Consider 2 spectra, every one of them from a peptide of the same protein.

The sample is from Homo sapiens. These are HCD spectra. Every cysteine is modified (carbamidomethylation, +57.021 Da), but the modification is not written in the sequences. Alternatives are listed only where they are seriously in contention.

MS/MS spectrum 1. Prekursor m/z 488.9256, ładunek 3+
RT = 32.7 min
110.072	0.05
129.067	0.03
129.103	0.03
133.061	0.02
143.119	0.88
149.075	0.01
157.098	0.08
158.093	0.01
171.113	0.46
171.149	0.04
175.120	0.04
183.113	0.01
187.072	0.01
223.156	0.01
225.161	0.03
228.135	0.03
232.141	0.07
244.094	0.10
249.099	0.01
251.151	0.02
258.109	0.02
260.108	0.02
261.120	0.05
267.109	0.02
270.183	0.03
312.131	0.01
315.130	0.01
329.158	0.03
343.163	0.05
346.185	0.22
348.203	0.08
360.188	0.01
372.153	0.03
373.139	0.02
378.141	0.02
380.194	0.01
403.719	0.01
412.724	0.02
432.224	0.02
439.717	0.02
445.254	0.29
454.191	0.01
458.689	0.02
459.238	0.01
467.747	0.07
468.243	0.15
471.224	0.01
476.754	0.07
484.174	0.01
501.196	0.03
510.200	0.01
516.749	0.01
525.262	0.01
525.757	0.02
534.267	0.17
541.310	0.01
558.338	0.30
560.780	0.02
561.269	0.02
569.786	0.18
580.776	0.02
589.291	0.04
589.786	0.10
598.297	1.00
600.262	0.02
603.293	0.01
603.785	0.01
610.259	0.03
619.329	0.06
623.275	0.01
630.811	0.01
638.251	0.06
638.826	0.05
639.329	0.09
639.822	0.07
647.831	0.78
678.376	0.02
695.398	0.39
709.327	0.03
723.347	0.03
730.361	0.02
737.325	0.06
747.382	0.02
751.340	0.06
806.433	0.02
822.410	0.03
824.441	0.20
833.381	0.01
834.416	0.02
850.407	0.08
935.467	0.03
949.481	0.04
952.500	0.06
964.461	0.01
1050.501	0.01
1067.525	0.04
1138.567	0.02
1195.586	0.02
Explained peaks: immonium H 110.07, internal GA 129.07, internal VG-CO 129.10, a2 143.12, internal VG 157.10, y1-NH3 158.09, b2 171.11, y1 175.12, internal AD 187.07, internal HL-CO 223.16, internal VGA 228.14, y2 232.14, internal DQ 244.09, internal EH-H2O 249.10, internal HL 251.15, internal QE 258.11, internal EH 267.11, b3 270.18, internal ADQ 315.13, y3-NH3 329.16, internal VGAD 343.16, y3 346.19, y6^2+ 348.20, internal GADQ 372.15, internal DQE 373.14, internal EHL 380.19, y7-H2O^2+ 403.72, y7^2+ 412.72, y12^3+ 432.22, y4 445.25, y8-H2O^2+ 467.75, y8-NH3^2+ 468.24, y8^2+ 476.75, internal DQEH 510.20, y9-H2O^2+ 525.26, y9-NH3^2+ 525.76, y9^2+ 534.27, y5-NH3 541.31, y5 558.34, y10-H2O^2+ 560.78, y10-NH3^2+ 561.27, y10^2+ 569.79, y11-H2O^2+ 589.29, y11-NH3^2+ 589.79, y11^2+ 598.30, y12-H2O^2+ 638.83, y12^2+ 647.83, y6-NH3 678.38, y6 695.40, y7-H2O 806.43, y7 824.44, y8-NH3 935.47, y8 952.50, y9-NH3 1050.50, y9 1067.53, y10 1138.57, y11 1195.59
ID: AVVGADQEHLVNGR (confidence 99%)

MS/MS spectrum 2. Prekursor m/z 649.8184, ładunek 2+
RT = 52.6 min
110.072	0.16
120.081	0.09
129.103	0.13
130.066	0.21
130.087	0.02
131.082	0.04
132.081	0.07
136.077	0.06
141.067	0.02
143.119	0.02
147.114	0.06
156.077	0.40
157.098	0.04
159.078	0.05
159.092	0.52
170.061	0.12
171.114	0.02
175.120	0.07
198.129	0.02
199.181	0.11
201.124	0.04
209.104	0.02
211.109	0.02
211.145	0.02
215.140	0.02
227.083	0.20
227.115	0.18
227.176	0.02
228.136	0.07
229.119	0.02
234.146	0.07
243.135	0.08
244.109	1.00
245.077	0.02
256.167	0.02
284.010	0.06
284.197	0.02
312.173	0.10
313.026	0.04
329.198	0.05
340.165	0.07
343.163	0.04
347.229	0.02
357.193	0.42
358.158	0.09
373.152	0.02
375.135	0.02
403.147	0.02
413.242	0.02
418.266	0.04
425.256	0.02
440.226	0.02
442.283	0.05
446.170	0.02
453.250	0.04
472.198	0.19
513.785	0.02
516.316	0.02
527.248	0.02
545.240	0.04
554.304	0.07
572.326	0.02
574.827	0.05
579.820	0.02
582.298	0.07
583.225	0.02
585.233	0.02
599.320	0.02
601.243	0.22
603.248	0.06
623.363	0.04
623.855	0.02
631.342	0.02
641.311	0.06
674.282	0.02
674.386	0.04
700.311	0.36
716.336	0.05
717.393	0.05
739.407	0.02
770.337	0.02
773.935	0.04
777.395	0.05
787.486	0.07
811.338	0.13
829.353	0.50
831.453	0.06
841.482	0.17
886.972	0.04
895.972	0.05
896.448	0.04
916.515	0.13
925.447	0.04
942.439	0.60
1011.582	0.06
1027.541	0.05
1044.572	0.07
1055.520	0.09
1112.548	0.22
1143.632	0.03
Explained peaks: immonium H 110.07, internal GI-CO 143.12, y1 156.08, immonium W 159.09, internal GI 171.11, internal II-CO 199.18, internal EV-CO 201.12, y2-H2O 209.10, internal EV-H2O 211.11, internal IE-CO 215.14, y2 227.12, internal II 227.18, internal EV 229.12, internal IE 243.14, b2 244.11, internal GII 284.20, a3 329.20, internal VEN 343.16, b3 357.19, y3 358.16, internal ENM 375.14, internal GIIE 413.24, internal ENMA 446.17, y4 472.20, y5-H2O 583.23, b5 599.32, y5 601.24, y6 700.31, y7-H2O 811.34, y7 829.35, y8 942.44, y9 1055.52, y10 1112.55
ID: WGIIEVENMAH (confidence 99%)

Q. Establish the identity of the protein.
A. Septin-12 (SEPTIN12, Q8IYM1).

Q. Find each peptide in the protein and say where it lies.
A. AVVGADQEHLVNGR (248-261), WGIIEVENMAH (270-280).

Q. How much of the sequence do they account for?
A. covered=25; length=358 residues; coverage=7%